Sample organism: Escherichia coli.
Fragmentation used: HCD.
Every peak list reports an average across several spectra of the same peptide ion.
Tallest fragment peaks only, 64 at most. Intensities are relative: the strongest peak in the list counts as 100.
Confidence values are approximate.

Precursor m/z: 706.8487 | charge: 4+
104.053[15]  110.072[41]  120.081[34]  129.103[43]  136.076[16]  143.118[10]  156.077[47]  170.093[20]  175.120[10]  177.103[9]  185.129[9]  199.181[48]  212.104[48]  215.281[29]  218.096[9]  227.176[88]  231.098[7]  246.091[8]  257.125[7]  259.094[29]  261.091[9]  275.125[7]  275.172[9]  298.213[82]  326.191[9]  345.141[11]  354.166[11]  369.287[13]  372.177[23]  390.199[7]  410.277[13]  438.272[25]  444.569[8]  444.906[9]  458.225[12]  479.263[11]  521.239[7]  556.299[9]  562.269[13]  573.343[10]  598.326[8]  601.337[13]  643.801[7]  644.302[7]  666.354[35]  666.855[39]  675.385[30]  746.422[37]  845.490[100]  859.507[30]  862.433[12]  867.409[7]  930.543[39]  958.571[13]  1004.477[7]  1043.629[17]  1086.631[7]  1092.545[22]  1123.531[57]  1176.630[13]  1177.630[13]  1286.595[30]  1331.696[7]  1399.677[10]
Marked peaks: y1 +H at 156.077, y11 at 1177.630, y13 +PG at 1331.696, y13^2+ at 666.354, y13^3+ at 444.569, y2-H2O at 275.125, a2 at 177.103, imm M at 104.053, imm H at 110.072, imm F at 120.081, y13^3+ M+1 at 444.906, y13^2+ M+1 at 666.855
Proposed peptide: GFMEVETPMMQVIPGGAAARPFITHH
Posterior probability: 60%
Alternatives: another sequence or form, probability 40%